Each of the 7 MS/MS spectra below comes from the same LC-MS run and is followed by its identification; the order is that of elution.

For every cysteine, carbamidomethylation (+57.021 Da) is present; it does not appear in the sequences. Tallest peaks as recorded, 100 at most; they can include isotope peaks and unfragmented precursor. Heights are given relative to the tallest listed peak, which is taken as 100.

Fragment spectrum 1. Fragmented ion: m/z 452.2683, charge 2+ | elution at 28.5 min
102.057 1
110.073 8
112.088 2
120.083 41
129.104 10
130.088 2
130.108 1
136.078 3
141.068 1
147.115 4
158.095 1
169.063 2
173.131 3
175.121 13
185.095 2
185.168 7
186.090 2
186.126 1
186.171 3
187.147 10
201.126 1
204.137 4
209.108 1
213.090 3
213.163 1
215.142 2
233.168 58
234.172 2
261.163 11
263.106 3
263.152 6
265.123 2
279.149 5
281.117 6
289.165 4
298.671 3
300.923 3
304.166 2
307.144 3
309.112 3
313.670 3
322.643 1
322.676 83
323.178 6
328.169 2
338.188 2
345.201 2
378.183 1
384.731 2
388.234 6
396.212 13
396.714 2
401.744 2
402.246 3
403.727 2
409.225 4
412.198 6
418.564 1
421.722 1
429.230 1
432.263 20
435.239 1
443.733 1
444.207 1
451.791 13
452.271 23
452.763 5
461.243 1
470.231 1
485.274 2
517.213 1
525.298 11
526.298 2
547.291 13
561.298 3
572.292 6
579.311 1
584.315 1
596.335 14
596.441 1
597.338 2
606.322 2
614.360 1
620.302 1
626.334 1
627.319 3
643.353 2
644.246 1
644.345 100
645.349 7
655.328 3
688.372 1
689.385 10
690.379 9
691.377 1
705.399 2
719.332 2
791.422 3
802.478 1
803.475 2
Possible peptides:
1) TLKDLEGK (high)
Mods: none | Explained intensity: 11% | Backbone bonds with an ion: 5 of 7 | Organism: Brochothrix thermosphacta | Neutral mass: 902.522 Da
Peak assignments: 102.057 -> E immonium, 129.104 -> y1-H2O, 130.088 -> y1-NH3, 130.108 -> y1-H2O isotope, 147.115 -> y1, 186.126 -> y2-H2O, 187.147 -> a2, 204.137 -> y2, 215.142 -> b2, 345.201 -> y6^2, 401.744 -> y7^2, 452.271 -> parent^2, 561.298 -> y5, 689.385 -> y6, 802.478 -> y7
Another precursor seems to contribute: LFPDKER/2 at m/z 452.75, with 175.121 -> y1, 261.163 -> b2, 304.166 -> y2, 432.263 -> y3, 547.291 -> y4, 644.345 -> y5, 791.422 -> y6

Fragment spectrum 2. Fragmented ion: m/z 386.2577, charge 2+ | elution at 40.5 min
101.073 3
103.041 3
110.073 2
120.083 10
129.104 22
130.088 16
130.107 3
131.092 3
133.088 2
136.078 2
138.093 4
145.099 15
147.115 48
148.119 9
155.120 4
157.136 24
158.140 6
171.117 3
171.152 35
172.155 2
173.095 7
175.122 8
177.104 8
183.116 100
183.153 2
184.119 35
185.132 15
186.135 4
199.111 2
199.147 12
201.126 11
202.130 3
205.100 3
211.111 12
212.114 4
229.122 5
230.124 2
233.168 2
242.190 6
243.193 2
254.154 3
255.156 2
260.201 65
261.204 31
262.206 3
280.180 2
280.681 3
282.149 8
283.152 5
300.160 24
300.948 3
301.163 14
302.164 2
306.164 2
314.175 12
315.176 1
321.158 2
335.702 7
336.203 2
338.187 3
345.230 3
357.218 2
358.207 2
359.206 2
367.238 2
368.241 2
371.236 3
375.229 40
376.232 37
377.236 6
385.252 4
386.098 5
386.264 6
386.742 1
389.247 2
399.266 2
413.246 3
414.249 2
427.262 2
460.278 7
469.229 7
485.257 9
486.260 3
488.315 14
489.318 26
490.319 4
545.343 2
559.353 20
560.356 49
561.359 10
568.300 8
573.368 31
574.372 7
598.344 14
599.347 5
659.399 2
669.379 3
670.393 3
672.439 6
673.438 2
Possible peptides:
1) VVLAEIK (very high)
Mods: none | Explained intensity: 29% | Backbone bonds with an ion: 5 of 6 | Neutral mass: 770.501 Da
Peak assignments: 129.104 -> y1-H2O, 130.088 -> y1-NH3, 130.107 -> y1-H2O isotope, 131.092 -> y1-NH3 isotope, 147.115 -> y1, 148.119 -> y1 isotope, 171.152 -> a2, 172.155 -> a2 isotope, 199.147 -> b2, 242.190 -> y2-H2O, 243.193 -> y2-H2O isotope, 260.201 -> y2, 314.175 -> internal-LAE, 315.176 -> internal-LAE isotope, 371.236 -> y3-H2O, 389.247 -> y3, 413.246 -> internal-VLAE, 414.249 -> internal-VLAE isotope, 427.262 -> internal-LAEI, 573.368 -> y5, 574.372 -> y5 isotope, 672.439 -> y6, 673.438 -> y6 isotope

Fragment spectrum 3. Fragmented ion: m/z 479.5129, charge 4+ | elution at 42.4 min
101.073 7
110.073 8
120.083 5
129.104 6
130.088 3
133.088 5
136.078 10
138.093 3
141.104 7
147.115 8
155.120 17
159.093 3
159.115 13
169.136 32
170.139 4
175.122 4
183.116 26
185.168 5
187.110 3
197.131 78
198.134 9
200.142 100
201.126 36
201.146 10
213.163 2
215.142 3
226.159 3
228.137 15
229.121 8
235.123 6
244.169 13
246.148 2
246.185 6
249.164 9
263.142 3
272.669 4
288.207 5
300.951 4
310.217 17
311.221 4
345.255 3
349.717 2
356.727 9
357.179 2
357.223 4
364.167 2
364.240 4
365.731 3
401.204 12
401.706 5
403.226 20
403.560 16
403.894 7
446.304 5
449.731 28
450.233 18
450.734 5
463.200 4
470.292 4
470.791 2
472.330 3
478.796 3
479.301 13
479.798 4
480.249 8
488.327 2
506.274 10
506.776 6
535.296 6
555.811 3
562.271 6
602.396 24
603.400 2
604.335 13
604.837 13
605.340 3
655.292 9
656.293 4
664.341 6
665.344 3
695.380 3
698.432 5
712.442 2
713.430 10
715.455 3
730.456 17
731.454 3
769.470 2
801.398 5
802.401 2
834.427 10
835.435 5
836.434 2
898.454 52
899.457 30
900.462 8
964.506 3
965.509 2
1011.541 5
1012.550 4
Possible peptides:
1) EVDHVLQTSHAPEALLR (high)
Mods: none | Explained intensity: 9% | Backbone bonds with an ion: 6 of 16 | Organism: Brochothrix thermosphacta | Neutral mass: 1914.022 Da
Peak assignments: 101.073 -> Q immonium, 110.073 -> H immonium, 175.122 -> y1, 201.126 -> a2, 229.121 -> b2, 288.207 -> y2, 349.717 -> y6^2, 463.200 -> b4-H2O, 472.330 -> y4, 562.271 -> b5-H2O, 698.432 -> y6, 769.470 -> y7
Another precursor seems to contribute: NLPVIPHEYQPK/3 at m/z 478.94, with 147.115 -> y1, 228.137 -> b2, 244.169 -> y2, 535.296 -> y4, 664.341 -> y5, 801.398 -> y6, 898.454 -> y7, 1011.541 -> y8

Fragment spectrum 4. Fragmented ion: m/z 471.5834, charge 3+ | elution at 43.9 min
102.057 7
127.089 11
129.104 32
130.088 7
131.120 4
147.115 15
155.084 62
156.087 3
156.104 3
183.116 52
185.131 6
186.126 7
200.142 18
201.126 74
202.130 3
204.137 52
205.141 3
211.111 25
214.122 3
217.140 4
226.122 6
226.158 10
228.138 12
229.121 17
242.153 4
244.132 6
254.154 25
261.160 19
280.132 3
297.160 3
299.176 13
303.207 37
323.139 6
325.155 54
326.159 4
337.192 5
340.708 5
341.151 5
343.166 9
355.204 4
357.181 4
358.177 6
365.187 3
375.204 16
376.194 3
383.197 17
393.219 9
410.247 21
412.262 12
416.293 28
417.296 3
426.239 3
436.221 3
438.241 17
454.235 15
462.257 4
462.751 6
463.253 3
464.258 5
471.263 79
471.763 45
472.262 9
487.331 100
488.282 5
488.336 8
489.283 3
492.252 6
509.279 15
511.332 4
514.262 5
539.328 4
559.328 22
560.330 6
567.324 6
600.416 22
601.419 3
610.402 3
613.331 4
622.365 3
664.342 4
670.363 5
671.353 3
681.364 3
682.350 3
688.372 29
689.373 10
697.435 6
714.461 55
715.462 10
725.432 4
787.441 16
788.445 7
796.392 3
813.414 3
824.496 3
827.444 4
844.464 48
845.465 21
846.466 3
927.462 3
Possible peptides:
1) LQMINAEVMAHR (high)
Mods: none | Explained intensity: 2% | Backbone bonds with an ion: 5 of 11 | Neutral mass: 1411.728 Da
Peak assignments: 102.057 -> E immonium, 242.153 -> b2, 514.262 -> y4, 613.331 -> y5, 796.392 -> y7-NH3, 813.414 -> y7, 927.462 -> y8
Another precursor seems to contribute: EVNIALVGK/2 at m/z 471.79, with 147.115 -> y1, 204.137 -> y2, 229.121 -> b2, 303.207 -> y3, 343.166 -> b3, 416.293 -> y4, 487.331 -> y5, 600.416 -> y6, 714.461 -> y7

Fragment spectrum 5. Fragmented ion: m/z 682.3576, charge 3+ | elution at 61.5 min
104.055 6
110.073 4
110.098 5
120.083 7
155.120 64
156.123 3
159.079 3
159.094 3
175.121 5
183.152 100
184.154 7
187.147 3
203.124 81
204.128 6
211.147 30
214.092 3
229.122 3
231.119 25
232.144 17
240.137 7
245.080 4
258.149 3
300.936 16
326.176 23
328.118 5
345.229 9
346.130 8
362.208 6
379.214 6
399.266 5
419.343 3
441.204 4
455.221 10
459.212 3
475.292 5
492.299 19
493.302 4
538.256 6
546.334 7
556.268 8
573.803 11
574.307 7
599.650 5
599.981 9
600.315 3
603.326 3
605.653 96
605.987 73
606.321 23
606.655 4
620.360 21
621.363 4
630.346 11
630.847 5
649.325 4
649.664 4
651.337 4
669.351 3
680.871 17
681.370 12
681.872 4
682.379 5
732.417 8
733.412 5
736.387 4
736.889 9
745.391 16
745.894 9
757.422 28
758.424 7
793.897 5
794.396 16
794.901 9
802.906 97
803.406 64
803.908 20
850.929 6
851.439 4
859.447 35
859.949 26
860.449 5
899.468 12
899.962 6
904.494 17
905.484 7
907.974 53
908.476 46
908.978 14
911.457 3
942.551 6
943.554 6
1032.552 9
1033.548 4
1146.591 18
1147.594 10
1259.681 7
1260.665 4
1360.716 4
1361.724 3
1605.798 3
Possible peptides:
1) VMPIDETLNQFHQFLGR (very high)
Mods: none | Explained intensity: 81% | Backbone bonds with an ion: 14 of 16 | Organism: Brochothrix thermosphacta | Neutral mass: 2044.051 Da
Peak assignments: 104.055 -> M immonium, 110.073 -> H immonium, 120.083 -> F immonium, 175.121 -> y1, 183.152 -> internal-PI-CO, 184.154 -> internal-PI-CO isotope, 203.124 -> a2, 204.128 -> a2 isotope, 211.147 -> internal-PI, 229.122 -> internal-ID, 231.119 -> b2, 232.144 -> y2, 245.080 -> internal-DE, 326.176 -> internal-PID, 328.118 -> internal-DET-H2O, 345.229 -> y3, 346.130 -> internal-DET, 379.214 -> y6^2, 455.221 -> internal-PIDE, 459.212 -> internal-IDET, 492.299 -> y4, 493.302 -> y4 isotope, 556.268 -> internal-PIDET, 573.803 -> y9^2, 574.307 -> y9^2 isotope, 605.653 -> y15^3, 605.987 -> y15^3 isotope, 606.321 -> y15^3 2nd isotope, 606.655 -> y15^3 3rd isotope, 620.360 -> y5, 621.363 -> y5 isotope, 630.346 -> y10^2, 630.847 -> y10^2 isotope, 669.351 -> internal-PIDETL, 736.387 -> y12-H2O^2, 745.391 -> y12^2, 745.894 -> y12^2 isotope, 757.422 -> y6, 758.424 -> y6 isotope, 793.897 -> y13-H2O^2, 794.396 -> y13-NH3^2, 794.901 -> y13-NH3^2 isotope, 802.906 -> y13^2, 803.406 -> y13^2 isotope, 803.908 -> y13^2 2nd isotope, 850.929 -> y14-NH3^2, 859.447 -> y14^2, 859.949 -> y14^2 isotope, 860.449 -> y14^2 2nd isotope, 899.468 -> b8, 904.494 -> y7, 907.974 -> y15^2, 908.476 -> y15^2 isotope, 908.978 -> y15^2 2nd isotope, 1032.552 -> y8, 1033.548 -> y8 isotope, 1146.591 -> y9, 1147.594 -> y9 isotope, 1259.681 -> y10

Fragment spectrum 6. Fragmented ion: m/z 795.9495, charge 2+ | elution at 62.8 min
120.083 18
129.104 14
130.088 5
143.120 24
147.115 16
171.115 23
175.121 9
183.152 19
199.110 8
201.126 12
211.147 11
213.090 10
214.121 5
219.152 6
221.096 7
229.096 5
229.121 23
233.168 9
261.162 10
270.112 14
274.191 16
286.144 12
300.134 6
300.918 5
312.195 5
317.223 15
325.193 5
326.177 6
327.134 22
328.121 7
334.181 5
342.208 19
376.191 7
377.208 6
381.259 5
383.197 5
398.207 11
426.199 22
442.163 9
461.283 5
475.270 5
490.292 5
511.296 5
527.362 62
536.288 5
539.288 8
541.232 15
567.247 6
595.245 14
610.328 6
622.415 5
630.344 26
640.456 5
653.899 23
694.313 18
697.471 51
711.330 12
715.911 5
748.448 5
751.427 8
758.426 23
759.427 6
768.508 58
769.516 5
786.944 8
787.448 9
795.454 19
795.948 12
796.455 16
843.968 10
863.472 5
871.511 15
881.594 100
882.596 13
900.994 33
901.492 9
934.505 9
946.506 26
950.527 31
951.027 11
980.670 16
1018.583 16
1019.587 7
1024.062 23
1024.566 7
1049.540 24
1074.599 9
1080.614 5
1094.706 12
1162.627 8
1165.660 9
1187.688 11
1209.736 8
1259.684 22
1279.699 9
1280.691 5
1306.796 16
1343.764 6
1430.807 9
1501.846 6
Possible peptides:
1) TPLNFFIGGQILDR (high)
Mods: none | Explained intensity: 14% | Backbone bonds with an ion: 7 of 13 | Neutral mass: 1589.884 Da
Peak assignments: 120.083 -> F immonium, 171.115 -> a2, 175.121 -> y1, 199.110 -> b2, 312.195 -> b3, 758.426 -> y7, 759.427 -> y7 isotope, 786.944 -> parent-H2O^2, 787.448 -> parent-H2O^2 isotope, 795.948 -> parent^2, 796.455 -> parent^2 isotope, 871.511 -> y8, 1018.583 -> y9, 1019.587 -> y9 isotope, 1165.660 -> y10, 1279.699 -> y11
Another precursor seems to contribute: GIDPDNVLAGLPIGIK/2 at m/z 796.47, with 147.115 -> y1, 286.144 -> b3, 317.223 -> y3, 383.197 -> b4, 527.362 -> y5, 697.471 -> y7, 768.508 -> y8, 881.594 -> y9, 980.670 -> y10, 1094.706 -> y11, 1162.627 -> b12, 1209.736 -> y12, 1306.796 -> y13

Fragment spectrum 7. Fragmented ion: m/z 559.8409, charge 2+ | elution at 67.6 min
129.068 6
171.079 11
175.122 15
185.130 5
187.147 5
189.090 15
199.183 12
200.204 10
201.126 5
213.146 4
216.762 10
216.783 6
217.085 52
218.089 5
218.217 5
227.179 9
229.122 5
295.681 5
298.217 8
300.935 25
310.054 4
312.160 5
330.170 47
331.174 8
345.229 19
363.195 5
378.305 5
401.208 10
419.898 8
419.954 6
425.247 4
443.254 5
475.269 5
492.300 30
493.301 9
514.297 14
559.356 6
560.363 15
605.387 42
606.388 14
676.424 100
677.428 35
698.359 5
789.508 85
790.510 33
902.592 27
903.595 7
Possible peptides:
1) TDILAIFGIR (very high)
Mods: none | Explained intensity: 80% | Backbone bonds with an ion: 7 of 9 | Neutral mass: 1117.667 Da
Peak assignments: 175.122 -> y1, 185.130 -> internal-LA, 189.090 -> a2, 199.183 -> internal-IL-CO, 201.126 -> internal-DI-CO, 217.085 -> b2, 218.089 -> b2 isotope, 227.179 -> internal-IL, 229.122 -> internal-DI, 298.217 -> internal-ILA, 312.160 -> b3-H2O, 330.170 -> b3, 331.174 -> b3 isotope, 345.229 -> y3, 425.247 -> b4-H2O, 443.254 -> b4, 475.269 -> y4-NH3, 492.300 -> y4, 493.301 -> y4 isotope, 514.297 -> b5, 605.387 -> y5, 606.388 -> y5 isotope, 676.424 -> y6, 677.428 -> y6 isotope, 789.508 -> y7, 790.510 -> y7 isotope, 902.592 -> y8, 903.595 -> y8 isotope

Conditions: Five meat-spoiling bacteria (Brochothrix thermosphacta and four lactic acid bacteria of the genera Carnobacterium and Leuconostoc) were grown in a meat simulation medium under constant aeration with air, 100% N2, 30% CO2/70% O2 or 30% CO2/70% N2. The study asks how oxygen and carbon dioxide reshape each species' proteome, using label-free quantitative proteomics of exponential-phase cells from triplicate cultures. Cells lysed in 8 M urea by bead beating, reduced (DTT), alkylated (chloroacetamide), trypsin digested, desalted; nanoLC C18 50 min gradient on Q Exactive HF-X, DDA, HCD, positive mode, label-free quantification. Recorded for this sample: material: bacterial cells; medium: meat simulation medium; time: exponential growth phase. enzyme=trypsin. These are HCD spectra acquired on Q Exactive HF-X.